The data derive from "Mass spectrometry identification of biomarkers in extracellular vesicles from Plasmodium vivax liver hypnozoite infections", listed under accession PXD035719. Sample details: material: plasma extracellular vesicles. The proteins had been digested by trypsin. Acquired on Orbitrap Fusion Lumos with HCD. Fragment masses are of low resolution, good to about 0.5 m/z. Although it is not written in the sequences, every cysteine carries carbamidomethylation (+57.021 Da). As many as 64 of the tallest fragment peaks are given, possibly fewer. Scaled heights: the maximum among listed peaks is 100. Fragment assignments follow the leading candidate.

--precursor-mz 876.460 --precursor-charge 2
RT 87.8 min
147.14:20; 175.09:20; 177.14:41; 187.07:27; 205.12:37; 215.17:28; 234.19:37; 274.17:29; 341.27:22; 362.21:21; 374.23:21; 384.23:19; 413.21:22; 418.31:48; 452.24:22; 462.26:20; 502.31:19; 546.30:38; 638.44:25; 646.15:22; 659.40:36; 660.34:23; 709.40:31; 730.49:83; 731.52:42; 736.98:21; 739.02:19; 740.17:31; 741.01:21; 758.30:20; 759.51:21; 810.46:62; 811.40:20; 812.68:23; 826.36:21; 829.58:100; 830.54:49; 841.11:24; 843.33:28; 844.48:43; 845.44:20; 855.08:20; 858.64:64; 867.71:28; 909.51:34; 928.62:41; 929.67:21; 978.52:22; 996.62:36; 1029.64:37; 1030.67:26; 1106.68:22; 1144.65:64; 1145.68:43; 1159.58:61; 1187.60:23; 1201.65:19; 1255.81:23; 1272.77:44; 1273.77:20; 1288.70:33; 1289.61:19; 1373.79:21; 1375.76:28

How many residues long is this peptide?
17 amino acid residues.

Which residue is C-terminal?
Residue: lysine (K).

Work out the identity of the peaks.
- y1, 147.14
- y2, 234.19
- y4, 418.31
- y5, 546.30
- y6, 659.40
- y7, 730.49
- y8, 829.58
- y9, 928.62
- y10, 1029.64
- y11, 1144.65
- y12, 1272.77
- y13, 1373.79
- b2, 205.12
- y12-NH3, 1255.81
- b2-H2O, 187.07
- b3-H2O, 274.17
- b5-H2O, 462.26
- a2, 177.14
- a5, 452.24
- parent-H2O++, 867.71
- y7 isotope, 731.52
- y8 isotope, 830.54
- y9 isotope, 929.67
- y10 isotope, 1030.67
- y11 isotope, 1145.68
- y12 isotope, 1273.77

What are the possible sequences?
* GFSSTQDTVVALQALSK | 0.99

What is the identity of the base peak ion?
What appears at m/z 829.58 is y8, namely the last 8 residues (VALQALSK), charge 1+.

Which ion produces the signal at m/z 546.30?
m/z 546.30 = y5; the last 5 residues (QALSK), charge 1+.

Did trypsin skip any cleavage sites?
No.

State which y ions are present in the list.
y1, y2, y4, y5, y6, y7, y8, y9, y10, y11, y12 and y13.